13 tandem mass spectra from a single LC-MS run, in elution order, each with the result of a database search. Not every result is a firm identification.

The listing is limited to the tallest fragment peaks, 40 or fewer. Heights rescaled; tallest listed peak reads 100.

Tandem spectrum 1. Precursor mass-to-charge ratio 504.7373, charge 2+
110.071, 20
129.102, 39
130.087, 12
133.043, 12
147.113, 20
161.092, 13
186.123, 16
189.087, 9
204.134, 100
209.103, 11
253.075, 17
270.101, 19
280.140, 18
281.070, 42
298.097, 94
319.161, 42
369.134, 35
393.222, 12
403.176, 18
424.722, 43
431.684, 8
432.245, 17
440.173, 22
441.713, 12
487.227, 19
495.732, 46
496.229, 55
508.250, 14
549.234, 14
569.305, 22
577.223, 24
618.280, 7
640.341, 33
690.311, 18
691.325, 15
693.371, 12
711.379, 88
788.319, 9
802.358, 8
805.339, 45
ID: C[+57.0215]HAAHLN[+0.9840]GK
Probability: 0.99
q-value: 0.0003
Neutral mass: 1007.460 Da
Matched peaks:
  147.113 y1
  204.134 y2
  319.161 y3
  432.245 y4
  569.305 y5
  640.341 y6
  711.379 y7
  424.722 y8++
  298.097 b2
  369.134 b3
  440.173 b4
  690.311 b6
  805.339 b7
  403.176 b7++
  431.684 b8++
  129.102 y1-H2O
  130.087 y1-NH3
  186.123 y2-H2O
  788.319 b7-NH3
  133.043 a1
  270.101 a2
  495.732 parent-H2O++
  496.229 parent-NH3++
  209.103 internal HA
  280.140 internal HAA
  393.222 internal AAHL
  110.071 imm H

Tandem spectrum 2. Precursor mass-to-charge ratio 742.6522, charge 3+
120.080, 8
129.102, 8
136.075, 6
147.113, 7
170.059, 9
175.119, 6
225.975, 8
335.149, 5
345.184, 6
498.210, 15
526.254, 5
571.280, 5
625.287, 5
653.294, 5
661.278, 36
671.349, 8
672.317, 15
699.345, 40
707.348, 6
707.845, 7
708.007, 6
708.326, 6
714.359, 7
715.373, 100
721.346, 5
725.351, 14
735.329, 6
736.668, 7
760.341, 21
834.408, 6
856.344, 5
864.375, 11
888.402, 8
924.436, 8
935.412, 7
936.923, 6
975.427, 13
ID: ASGKDEFEASNN[+0.9840]SQVYYC[+57.0215]R
Probability: 0.50
Not ruled out: ASGKDEFEASN[+0.9840]NSQVYYC[+57.0215]R (0.40)
Neutral mass: 2224.935 Da
Matched peaks for the first candidate:
  175.119 y1
  335.149 y2
  498.210 y3
  661.278 y4
  760.341 y5
  888.402 y6
  975.427 y7
  735.329 b7
  864.375 b8
  935.412 b9
  856.344 b16-NH3++
  120.080 imm F
  136.075 imm Y

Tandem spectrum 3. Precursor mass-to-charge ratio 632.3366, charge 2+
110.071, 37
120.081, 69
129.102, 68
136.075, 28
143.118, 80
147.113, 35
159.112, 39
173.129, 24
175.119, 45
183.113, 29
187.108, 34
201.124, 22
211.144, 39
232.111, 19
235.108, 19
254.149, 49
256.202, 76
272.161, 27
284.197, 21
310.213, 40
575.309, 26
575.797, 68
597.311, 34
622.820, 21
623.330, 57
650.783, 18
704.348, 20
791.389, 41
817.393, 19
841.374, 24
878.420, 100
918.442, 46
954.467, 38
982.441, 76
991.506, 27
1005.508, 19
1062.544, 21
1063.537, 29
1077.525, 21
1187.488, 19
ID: LSALSSELSEAR via the M+1 peak
Probability: 0.99
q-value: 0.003
Neutral mass: 1262.659 Da (M+1 peak)
Matched peaks:
  175.119 y1
  575.309 y5
  791.389 y7
  878.420 y8
  991.506 y9
  1062.544 y10
  201.124 b2
  272.161 b3
  183.113 b2-H2O
  254.149 b3-H2O
  173.129 a2

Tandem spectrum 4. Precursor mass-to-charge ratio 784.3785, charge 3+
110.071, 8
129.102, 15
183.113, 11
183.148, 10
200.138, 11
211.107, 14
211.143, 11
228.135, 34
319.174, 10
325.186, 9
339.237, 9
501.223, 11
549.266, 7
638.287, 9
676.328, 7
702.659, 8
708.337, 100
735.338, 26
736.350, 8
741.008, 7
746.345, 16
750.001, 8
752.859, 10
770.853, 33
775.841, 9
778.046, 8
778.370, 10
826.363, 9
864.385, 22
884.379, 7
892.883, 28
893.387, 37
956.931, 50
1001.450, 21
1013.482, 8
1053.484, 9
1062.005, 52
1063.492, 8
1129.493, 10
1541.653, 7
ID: LNPLKDEPWQQHEWTEGSR via the M+1 peak
Probability: 0.99
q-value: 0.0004
Neutral mass: 2350.114 Da (M+1 peak)
Matched peaks:
  319.174 y3
  549.266 y5
  735.338 y6
  864.385 y7
  1001.450 y8
  501.223 y8++
  1129.493 y9
  770.853 y12++
  892.883 y14++
  956.931 y15++
  1013.482 y16++
  1062.005 y17++
  708.337 y17+++
  228.135 b2
  325.186 b3
  826.363 y13-H2O++
  884.379 y14-NH3++
  1053.484 y17-NH3++
  211.107 b2-NH3
  200.138 a2
  778.046 parent-H2O+++
  778.370 parent-NH3+++
  183.148 internal PL-CO
  211.143 internal PL
  339.237 internal PLK
  110.071 imm H
  893.387 y14++ iso1

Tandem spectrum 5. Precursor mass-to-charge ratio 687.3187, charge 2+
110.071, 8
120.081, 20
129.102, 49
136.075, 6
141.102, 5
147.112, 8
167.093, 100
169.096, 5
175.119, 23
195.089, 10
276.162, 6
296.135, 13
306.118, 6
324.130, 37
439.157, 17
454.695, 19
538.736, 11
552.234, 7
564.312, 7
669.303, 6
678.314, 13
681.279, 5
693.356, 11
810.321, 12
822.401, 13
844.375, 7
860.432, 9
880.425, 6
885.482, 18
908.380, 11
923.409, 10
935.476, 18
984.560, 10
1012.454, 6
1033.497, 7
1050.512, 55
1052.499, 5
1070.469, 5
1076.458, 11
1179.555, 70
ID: H[+57.0215]EDIEELFER
Probability: 0.60
Not ruled out: [+57.0215]-HEDIEELFER (0.30)
The doubt is over which residue is modified.
Neutral mass: 1372.623 Da
Matched peaks for the first candidate:
  175.119 y1
  564.312 y4
  693.356 y5
  822.401 y6
  935.476 y7
  1050.512 y8
  1179.555 y9
  324.130 b2
  439.157 b3
  552.234 b4
  681.279 b5
  810.321 b6
  923.409 b7
  1070.469 b8
  1033.497 y8-NH3
  306.118 b2-H2O
  167.093 a1
  296.135 a2
  678.314 parent-H2O++
  110.071 imm H
  120.081 imm F

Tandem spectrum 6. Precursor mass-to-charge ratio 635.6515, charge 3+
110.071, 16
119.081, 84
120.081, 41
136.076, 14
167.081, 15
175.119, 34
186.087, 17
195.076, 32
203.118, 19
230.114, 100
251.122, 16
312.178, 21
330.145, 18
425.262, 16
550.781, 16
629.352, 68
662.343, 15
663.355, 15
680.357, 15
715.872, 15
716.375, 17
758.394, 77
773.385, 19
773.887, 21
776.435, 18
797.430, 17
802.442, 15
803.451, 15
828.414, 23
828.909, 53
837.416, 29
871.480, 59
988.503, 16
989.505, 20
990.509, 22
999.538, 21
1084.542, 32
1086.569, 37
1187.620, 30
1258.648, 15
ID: TQQDATATSQLEGFLHR via the M+2 peak
Probability: 0.99
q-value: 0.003
Neutral mass: 1903.933 Da (M+2 peak)
Matched peaks:
  175.119 y1
  312.178 y2
  425.262 y3
  629.352 y5
  758.394 y6
  871.480 y7
  999.538 y8
  1086.569 y9
  1187.620 y10
  1258.648 y11
  680.357 y12++
  715.872 y13++
  773.385 y14++
  837.416 y15++
  230.114 b2
  828.414 y15-H2O++
  828.909 y15-NH3++
  110.071 imm H
  120.081 imm F
  716.375 y13++ iso1
  773.887 y14++ iso1

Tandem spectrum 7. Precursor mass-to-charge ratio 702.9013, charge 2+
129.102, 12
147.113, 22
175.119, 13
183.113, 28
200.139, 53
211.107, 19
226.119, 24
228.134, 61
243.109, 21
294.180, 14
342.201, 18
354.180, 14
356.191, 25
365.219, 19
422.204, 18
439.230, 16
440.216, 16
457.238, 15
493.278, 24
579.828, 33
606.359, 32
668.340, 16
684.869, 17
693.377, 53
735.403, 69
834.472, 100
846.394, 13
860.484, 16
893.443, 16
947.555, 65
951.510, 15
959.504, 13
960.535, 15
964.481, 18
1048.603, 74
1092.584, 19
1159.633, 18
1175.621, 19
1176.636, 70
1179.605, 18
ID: LNQTLVEIQAFK via the M+1 peak
Probability: 0.99
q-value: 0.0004
Neutral mass: 1403.788 Da (M+1 peak)
Matched peaks:
  147.113 y1
  294.180 y2
  365.219 y3
  493.278 y4
  606.359 y5
  735.403 y6
  834.472 y7
  947.555 y8
  1048.603 y9
  228.134 b2
  356.191 b3
  457.238 b4
  129.102 y1-H2O
  1159.633 y10-NH3
  579.828 y10-H2O++
  211.107 b2-NH3
  439.230 b4-H2O
  440.216 b4-NH3
  200.139 a2
  243.109 internal NQ
  342.201 internal LVE

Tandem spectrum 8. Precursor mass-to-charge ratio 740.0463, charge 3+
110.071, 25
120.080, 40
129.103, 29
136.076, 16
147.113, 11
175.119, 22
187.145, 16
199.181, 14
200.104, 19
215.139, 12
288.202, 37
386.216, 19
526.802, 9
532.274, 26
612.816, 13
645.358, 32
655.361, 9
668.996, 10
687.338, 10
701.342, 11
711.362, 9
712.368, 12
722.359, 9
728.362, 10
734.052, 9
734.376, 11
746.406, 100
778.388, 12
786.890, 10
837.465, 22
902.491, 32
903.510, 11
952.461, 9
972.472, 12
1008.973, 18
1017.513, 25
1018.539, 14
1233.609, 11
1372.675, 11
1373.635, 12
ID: ILVM[+15.9949]HGGLFSEDGVTLEDLR via the M+1 peak
Probability: 0.98
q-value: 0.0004
Neutral mass: 2217.117 Da (M+1 peak)
Matched peaks:
  175.119 y1
  288.202 y2
  532.274 y4
  645.358 y5
  746.406 y6
  902.491 y8
  1017.513 y9
  1233.609 y11
  837.465 b8
  1372.675 b13
  786.890 b15++
  199.181 a2
  187.145 internal TL-CO
  215.139 internal TL
  110.071 imm H
  120.080 imm F

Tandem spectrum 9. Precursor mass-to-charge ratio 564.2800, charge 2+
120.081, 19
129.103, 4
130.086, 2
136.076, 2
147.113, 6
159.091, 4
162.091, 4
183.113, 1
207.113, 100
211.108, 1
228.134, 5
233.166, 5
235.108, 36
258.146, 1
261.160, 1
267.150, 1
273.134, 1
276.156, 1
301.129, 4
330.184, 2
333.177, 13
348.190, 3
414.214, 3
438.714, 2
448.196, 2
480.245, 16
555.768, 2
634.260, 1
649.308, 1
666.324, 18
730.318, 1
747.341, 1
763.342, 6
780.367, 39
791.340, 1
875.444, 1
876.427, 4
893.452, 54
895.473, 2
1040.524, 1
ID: SFLNWFGEK
Probability: 0.99
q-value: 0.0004
Neutral mass: 1126.545 Da
Matched peaks:
  147.113 y1
  276.156 y2
  333.177 y3
  480.245 y4
  666.324 y5
  780.367 y6
  893.452 y7
  1040.524 y8
  235.108 b2
  348.190 b3
  129.103 y1-H2O
  130.086 y1-NH3
  258.146 y2-H2O
  763.342 y6-NH3
  875.444 y7-H2O
  876.427 y7-NH3
  438.714 y7-NH3++
  330.184 b3-H2O
  207.113 a2
  555.768 parent-NH3++
  228.134 internal LN
  233.166 internal FL-CO
  261.160 internal FL
  273.134 internal NW-CO
  301.129 internal NW
  414.214 internal LNW
  448.196 internal NWF
  120.081 imm F
  159.091 imm W

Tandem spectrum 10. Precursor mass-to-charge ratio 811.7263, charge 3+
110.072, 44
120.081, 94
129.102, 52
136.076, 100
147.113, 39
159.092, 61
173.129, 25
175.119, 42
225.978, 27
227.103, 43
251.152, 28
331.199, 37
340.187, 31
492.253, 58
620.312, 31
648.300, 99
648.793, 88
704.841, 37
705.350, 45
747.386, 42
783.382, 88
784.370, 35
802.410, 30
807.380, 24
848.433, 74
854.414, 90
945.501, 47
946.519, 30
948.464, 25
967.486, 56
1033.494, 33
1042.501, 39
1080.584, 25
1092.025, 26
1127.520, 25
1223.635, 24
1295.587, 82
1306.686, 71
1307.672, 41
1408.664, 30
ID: TFC[+57.0215]GTPDYIAPEIIAYQPYGR via the M+1 peak
Probability: 0.90
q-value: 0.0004
Neutral mass: 2432.157 Da (M+1 peak)
Matched peaks:
  175.119 y1
  492.253 y4
  620.312 y5
  783.382 y6
  854.414 y7
  967.486 y8
  1080.584 y9
  1306.686 y11
  340.187 internal PEI
  120.081 imm F
  136.076 imm Y

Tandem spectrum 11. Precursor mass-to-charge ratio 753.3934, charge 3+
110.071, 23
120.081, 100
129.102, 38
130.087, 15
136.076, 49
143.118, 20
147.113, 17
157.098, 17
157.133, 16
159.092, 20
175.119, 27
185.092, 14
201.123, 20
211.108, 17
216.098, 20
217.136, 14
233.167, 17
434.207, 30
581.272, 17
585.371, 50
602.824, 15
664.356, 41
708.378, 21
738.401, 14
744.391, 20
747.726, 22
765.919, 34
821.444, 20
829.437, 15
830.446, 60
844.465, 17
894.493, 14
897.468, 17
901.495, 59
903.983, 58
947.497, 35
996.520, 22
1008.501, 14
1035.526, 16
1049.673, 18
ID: LN[-17.0265]GPSFEVQVGLHELLGHGSGK
Probability: 0.40
Neutral mass: 2257.158 Da
Matched peaks:
  147.113 y1
  897.468 y9
  602.824 y12++
  765.919 y15++
  830.446 y16++
  903.983 y17++
  947.497 y18++
  211.108 b2
  129.102 y1-H2O
  130.087 y1-NH3
  821.444 y16-H2O++
  434.207 b5-H2O
  581.272 b6-H2O
  747.726 parent-NH3+++
  157.098 internal VG
  185.092 internal PS
  110.071 imm H
  120.081 imm F

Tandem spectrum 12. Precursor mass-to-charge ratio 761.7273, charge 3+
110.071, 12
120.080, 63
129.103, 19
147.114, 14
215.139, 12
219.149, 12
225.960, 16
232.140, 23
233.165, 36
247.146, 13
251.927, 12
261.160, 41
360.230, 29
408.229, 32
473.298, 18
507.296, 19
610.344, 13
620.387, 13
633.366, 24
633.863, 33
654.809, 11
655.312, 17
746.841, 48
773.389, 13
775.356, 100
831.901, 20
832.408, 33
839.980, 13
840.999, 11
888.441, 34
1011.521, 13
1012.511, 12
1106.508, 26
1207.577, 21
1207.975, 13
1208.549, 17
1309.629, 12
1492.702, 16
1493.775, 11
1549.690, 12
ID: FLFVLLGPSTTSMDYHQIGR via the M+1 peak
Probability: 0.99
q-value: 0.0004
Neutral mass: 2282.160 Da (M+1 peak)
Matched peaks:
  232.140 y2
  610.344 y5
  888.441 y7
  1106.508 y9
  654.809 y11++
  1492.702 y13
  746.841 y13++
  1549.690 y14
  775.356 y14++
  831.901 y15++
  1011.521 y18++
  261.160 b2
  408.229 b3
  507.296 b4
  620.387 b5
  233.165 a2
  219.149 internal FV-CO
  247.146 internal FV
  360.230 internal LFV
  110.071 imm H
  120.080 imm F
  655.312 y11++ iso1
  832.408 y15++ iso1

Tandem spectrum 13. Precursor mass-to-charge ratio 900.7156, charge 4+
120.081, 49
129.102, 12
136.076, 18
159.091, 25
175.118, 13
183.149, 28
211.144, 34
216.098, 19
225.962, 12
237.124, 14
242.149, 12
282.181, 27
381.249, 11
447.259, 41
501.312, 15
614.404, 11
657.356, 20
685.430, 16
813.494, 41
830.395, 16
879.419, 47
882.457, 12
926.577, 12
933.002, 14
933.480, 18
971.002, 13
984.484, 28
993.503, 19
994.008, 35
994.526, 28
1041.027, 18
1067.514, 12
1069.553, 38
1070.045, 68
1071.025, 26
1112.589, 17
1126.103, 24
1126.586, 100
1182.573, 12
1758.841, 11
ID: SQIQEYVDYN[+0.9840]GGAGVQHIALNTSNIIQAIVNLR
Probability: 0.40
Not ruled out: SQIQEYVDYNGGAGVQHIALN[+0.9840]TSNIIQAIVNLR (0.10); SQIQEYVDYNGGAGVQHIALNTSN[+0.9840]IIQAIVNLR (0.05)
Neutral mass: 3598.833 Da
Matched peaks for the first candidate:
  175.118 y1
  501.312 y4
  614.404 y5
  685.430 y6
  813.494 y7
  926.577 y8
  216.098 b2
  830.395 b7-H2O
  136.076 imm Y

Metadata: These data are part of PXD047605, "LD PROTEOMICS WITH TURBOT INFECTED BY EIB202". Sample: Scophthalmus maximus. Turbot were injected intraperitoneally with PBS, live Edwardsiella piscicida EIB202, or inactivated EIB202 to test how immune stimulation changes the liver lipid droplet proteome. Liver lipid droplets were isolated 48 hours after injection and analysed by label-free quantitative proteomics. Cleaved with trypsin. Instrument used: Q Exactive HF. Fragmentation used: HCD.